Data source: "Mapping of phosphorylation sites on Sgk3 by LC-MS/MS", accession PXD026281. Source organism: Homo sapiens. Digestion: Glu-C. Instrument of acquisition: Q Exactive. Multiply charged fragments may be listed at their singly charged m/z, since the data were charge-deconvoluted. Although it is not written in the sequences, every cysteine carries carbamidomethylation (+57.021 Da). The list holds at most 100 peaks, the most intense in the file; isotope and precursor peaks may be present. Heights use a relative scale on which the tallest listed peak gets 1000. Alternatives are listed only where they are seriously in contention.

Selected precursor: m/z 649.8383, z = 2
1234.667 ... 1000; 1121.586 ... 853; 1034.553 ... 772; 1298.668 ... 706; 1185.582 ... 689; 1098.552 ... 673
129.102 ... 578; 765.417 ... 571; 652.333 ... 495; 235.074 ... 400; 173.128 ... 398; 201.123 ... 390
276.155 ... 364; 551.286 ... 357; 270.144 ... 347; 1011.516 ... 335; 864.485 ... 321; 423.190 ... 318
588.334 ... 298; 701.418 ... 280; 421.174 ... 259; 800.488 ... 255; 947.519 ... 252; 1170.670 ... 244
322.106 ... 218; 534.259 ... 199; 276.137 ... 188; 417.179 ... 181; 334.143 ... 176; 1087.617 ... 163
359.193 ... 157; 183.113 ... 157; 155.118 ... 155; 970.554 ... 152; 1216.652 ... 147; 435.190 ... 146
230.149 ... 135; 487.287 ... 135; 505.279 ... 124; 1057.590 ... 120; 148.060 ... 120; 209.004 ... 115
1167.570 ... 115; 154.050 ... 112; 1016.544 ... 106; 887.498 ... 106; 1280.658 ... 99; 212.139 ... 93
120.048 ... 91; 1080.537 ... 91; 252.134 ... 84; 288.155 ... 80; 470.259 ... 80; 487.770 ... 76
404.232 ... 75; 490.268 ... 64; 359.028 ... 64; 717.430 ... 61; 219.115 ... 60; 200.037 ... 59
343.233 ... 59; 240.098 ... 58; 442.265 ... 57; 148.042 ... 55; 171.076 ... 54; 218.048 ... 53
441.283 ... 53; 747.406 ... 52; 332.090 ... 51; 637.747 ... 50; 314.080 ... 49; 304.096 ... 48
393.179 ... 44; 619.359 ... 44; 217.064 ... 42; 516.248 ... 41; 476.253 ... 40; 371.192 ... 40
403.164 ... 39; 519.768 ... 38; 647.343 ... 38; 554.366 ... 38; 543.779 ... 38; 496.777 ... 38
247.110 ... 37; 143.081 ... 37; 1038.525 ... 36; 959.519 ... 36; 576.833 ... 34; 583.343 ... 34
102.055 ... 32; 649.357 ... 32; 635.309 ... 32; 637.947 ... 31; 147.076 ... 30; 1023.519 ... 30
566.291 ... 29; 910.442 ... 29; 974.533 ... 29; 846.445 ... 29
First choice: ISSM(ox)VLTKM(ox)KE
How sure: confident
Chemical formula: C54H99N13O19S2; Calculated monoisotopic mass: 1297.6622 Da; Matched intensity: 68%; Backbone bonds with an ion: 10 of 10; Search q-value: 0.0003; Neutral mass: 1297.662 Da
Fragment matches:
102.055: E immonium
148.060: y1
173.128: a2
183.113: b2-18
201.123: b2
270.144: b3-18
276.155: y2
288.155: b3
304.096: internal SSM(ox)-18
322.106: internal SSM(ox)
334.143: internal SM(ox)V
343.233: internal LTK
359.193: y3-64
371.192: b4-64
404.232: internal KM(ox)K
417.179: b4-18
421.174: internal SSM(ox)V
423.190: y3
435.190: b4
470.259: b5-64
487.287: y4-64
490.268: internal LTKM(ox)
505.279: internal TKM(ox)K
516.248: b5-18
534.259: b5
551.286: y4
583.343: b6-64
588.334: y5-64
635.309: y5-17
647.343: b6
652.333: y5
701.418: y6-64
747.406: y6-18
765.417: y6
800.488: y7-64
864.485: y7
947.519: y8-64
959.519: b9-64
1011.516: y8
1023.519: b9
1034.553: y9-64
1080.537: y9-18
1087.617: b10-64
1098.552: y9
1121.586: y10-64
1167.570: y10-18
1185.582: y10
1298.668: precursor